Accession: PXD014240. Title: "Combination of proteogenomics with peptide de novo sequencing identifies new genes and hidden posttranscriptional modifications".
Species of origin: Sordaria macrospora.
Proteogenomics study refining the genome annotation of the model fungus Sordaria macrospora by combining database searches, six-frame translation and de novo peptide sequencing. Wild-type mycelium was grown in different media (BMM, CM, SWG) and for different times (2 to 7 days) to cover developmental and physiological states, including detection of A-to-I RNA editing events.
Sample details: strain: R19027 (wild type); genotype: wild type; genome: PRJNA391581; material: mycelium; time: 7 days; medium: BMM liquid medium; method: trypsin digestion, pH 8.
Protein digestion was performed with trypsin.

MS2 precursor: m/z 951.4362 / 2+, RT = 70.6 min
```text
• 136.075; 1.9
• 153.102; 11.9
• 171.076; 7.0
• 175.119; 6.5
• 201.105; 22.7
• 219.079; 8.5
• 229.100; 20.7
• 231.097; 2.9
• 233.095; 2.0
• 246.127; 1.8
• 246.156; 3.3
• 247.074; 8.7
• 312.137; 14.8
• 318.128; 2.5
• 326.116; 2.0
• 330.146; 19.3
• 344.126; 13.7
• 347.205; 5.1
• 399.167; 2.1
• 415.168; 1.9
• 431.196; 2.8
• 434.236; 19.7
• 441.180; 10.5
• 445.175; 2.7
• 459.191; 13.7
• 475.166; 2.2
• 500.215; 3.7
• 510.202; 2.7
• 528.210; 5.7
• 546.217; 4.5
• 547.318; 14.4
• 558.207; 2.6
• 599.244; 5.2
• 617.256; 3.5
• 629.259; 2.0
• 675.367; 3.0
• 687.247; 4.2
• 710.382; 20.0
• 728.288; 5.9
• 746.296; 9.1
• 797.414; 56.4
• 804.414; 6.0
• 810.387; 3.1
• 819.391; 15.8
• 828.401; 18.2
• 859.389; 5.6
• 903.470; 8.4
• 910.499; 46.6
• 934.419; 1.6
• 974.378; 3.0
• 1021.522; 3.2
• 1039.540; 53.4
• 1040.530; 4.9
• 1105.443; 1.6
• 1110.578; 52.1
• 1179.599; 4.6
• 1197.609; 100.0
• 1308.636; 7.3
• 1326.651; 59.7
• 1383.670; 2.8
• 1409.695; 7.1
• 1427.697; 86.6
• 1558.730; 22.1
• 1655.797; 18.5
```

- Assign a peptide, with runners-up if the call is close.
  1. DMPMTESAELSYLSTAR: 99%

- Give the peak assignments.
  136.075 Imm-Y, 175.119 y1+, 201.105 int. MP-CO, 219.079 a2+, 229.100 int. MP, 231.097 int. TE, 233.095 int. MT, 246.156 y2+, 247.074 b2+, 312.137 int. PMT-H2O, 318.128 int. TES, 326.116 b3-H2O+, 330.146 int. PMT, 344.126 b3+, 347.205 y3+, 434.236 y4+, 459.191 int. PMTE, 475.166 b4+, 547.318 y5+, 558.207 b5-H2O+, 617.256 int. PMTESA, 687.247 b6-H2O+, 710.382 y6+, 797.414 y7+, 819.391 y15-H2O++, 828.401 y15++, 910.499 y8+, 1021.522 y9-H2O+, 1039.540 y9+, 1105.443 b10+, 1110.578 y10+, 1179.599 y11-H2O+, 1197.609 y11+, 1308.636 y12-H2O+, 1326.651 y12+, 1409.695 y13-H2O+, 1427.697 y13+, 1558.730 y14+, 1655.797 y15+

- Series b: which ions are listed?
  b2, b3, b4 and b10.

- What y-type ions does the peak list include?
  y1, y2, y3, y4, y5, y6, y7, y8, y9, y10, y11, y12, y13, y14 and y15.

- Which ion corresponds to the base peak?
  The peak at m/z 1197.609 comes from y11+, that is, the last 11 residues (SAELSYLSTAR), charge 1+.

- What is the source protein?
  CASTOR ACT domain-containing protein (SMACR_06586, A0A8S9A018), residues 401 to 417.